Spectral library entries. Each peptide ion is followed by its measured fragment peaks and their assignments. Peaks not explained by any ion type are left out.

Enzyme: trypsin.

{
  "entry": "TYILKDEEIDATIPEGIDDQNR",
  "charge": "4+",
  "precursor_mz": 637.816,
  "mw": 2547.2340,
  "mz": [237.129, 647.270, 265.124, 417.222, 817.385, 532.253, 1043.479, 946.408, 378.206, 956.457, 400.197, 175.126, 129.111, 992.496, 928.409, 242.190, 734.398, 843.408, 1220.582, 401.164, 863.451, 272.133, 487.212, 502.213, 760.362],
  "intensity": [100, 52, 47, 41, 29, 28, 28, 25, 16, 11, 11, 10, 10, 9, 8, 8, 7, 7, 6, 6, 6, 6, 6, 6, 6],
  "assignment": ["a2", "y5", "b2", "y3", "y7", "y4", "y9", "y8", "b3", "y17-H2O^2+", "y3-NH3", "y1", "Imm-R", "b8", "y8-H2O", "internal-LK", "b6", "y15^2+", "b10", "internal-GIDD", "b7", "y2-NH3", "internal-DEEI", "internal-KDEE", "y6"]
}
Match confidence: near certain

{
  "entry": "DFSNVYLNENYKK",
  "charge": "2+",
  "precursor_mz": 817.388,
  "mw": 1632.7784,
  "mz": [235.105, 263.102, 332.126, 446.159, 552.307, 908.468, 1284.674, 1071.519, 1170.650],
  "intensity": [100, 98, 89, 40, 37, 25, 25, 24, 24],
  "assignment": ["a2", "b2", "b3-H2O", "b4-H2O", "y4", "y7", "y10", "y8", "y9"]
}
Match confidence: near certain